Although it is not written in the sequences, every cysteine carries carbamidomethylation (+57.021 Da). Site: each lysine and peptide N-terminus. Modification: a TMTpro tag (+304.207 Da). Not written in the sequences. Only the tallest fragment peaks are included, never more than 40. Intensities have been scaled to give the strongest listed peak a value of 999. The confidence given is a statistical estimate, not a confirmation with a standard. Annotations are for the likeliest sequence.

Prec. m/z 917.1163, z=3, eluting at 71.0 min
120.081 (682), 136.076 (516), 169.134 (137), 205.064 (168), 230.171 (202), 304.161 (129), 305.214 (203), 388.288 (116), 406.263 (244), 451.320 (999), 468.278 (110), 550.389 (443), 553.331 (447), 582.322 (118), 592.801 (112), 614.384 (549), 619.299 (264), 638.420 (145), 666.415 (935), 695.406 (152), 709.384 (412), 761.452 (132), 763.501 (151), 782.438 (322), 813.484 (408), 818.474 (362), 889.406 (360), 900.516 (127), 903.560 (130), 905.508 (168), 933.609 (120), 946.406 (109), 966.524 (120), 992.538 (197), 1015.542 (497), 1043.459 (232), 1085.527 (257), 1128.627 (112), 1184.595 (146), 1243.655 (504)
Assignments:
451.320	y1
614.384	y2
761.452	y3
818.474	y4
905.508	y5
992.538	y6
406.263	b1
553.331	b2
666.415	b3
813.484	b4
900.516	b5
1015.542	b6
1128.627	b7
1243.655	b8
638.420	a3
205.064	int(M[Oxidation]G)
120.081	F immonium
136.076	Y immonium
305.214	cleaved tag
Proposed sequence: TFIFSDLDYM[Oxidation]GM[Oxidation]SSGFYK
Confidence: 99%
Other contenders: none
PTMs: oxidation on M10 and oxidation on M12
Molecular formula: C114[13C]14H187N21[15N]4O37S2
Theoretical neutral mass: 2748.3312 Da
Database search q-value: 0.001

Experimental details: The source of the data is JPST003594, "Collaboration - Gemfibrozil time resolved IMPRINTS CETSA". Species: Homo sapiens. PC3 cells treated with gemfibrozil or DMSO, heat-challenged at several temperatures, soluble proteins digested, TMT16 labelled and pooled per temperature, fractionated offline, analysed on a Q Exactive. Sample details: strain: PC3; fraction: 17. The proteins were cleaved with trypsin. Spectra were recorded on Q Exactive using HCD fragmentation.